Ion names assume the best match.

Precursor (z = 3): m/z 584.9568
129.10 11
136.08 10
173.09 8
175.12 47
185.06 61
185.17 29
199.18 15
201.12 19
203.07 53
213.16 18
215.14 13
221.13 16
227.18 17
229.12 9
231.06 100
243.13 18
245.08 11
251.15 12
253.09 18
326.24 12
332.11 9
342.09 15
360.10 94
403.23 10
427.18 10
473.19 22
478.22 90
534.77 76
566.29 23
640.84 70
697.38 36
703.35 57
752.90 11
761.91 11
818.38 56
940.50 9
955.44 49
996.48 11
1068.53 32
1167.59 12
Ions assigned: [(231.06, "b(2)"), (360.10, "b(3)"), (478.22, "y(7)(2+)"), (534.77, "y(8)(2+)"), (640.84, "y(10)(2+)"), (703.35, "y(5)"), (818.38, "y(6)"), (203.07, "a(2)"), (955.44, "y(7)"), (175.12, "y(1)"), (697.38, "y(11)(2+)"), (1068.53, "y(8)"), (185.17, "internal-IV-28"), (566.29, "y(4)"), (473.19, "b(4)"), (201.12, "internal-LD-28"), (243.13, "internal-EL"), (253.09, "internal-HD"), (213.16, "internal-IV"), (227.18, "internal-LI"), (342.09, "b(3)-18"), (199.18, "internal-LI-28"), (215.14, "internal-EL-28"), (326.24, "internal-LIV"), (251.15, "internal-LH"), (1167.59, "y(9)"), (752.90, "y(12)-18(2+)"), (245.08, "internal-DE"), (761.91, "y(12)(2+)"), (136.08, "immonium Y"), (403.23, "y(3)"), (229.12, "internal-LD"), (332.11, "a(3)")]
Best candidate: DDELIVLHDHYLDR (secure, 99%)
PTMs: none | Chemical formula: C77H117N21O26 | Theoretical neutral mass: 1751.8479 Da | Bond coverage: 11 of 13 | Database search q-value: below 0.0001 | From protein: glycerophosphodiester phosphodiesterase (glpQ, A0A6L9JQF9) | Residues: 67-80 | Precursor neutral mass: 1751.849 Da

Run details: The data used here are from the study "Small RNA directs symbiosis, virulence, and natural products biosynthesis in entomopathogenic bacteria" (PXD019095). Taxonomy: Photorhabdus laumondii. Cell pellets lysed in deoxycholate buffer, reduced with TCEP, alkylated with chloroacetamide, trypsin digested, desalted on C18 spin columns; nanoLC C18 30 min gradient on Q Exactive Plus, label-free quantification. Proteins were cut into peptides with trypsin.